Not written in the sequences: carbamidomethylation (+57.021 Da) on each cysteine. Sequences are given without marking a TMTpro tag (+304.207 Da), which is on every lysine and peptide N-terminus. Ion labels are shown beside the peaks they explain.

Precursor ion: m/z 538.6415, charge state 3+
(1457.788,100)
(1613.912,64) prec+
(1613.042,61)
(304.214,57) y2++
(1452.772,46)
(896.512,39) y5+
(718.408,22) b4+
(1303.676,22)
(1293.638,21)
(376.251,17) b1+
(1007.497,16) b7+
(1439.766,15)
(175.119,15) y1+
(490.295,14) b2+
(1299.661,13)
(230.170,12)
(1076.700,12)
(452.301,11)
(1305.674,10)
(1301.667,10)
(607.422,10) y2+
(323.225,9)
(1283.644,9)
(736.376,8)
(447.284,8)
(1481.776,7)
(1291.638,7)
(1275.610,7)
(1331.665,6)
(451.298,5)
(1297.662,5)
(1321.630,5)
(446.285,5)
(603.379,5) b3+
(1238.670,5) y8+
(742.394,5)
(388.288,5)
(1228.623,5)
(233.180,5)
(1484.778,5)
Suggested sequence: ANIDSSDKR - almost certain
Modified residues: only the fixed ones
Formula: C55[13C]14H118N16[15N]4O23
Calculated mass: 1612.9030 Da
Error: -0.2 ppm
Share of listed intensity explained: 37%
Cleavages seen: 6 of 8
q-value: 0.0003
From protein: Titin (TTN, A0A9F5I8Y1)
Location: 25523-25531
Precursor neutral mass: 1612.903 Da
Order not shown by the fragments: S5-D7

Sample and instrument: Material from Python bivittatus was analysed. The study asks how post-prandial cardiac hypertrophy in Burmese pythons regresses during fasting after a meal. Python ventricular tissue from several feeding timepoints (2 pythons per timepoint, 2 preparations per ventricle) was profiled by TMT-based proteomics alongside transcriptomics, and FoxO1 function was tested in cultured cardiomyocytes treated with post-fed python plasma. Recorded for this sample: material: heart ventricle tissue; mixed: pooled feeding timepoints (TMT multiplex). Protein cleavage by trypsin. Instrument of acquisition: Q Exactive HF-X. The software merged each recognised isotope cluster into one peak at charge 1.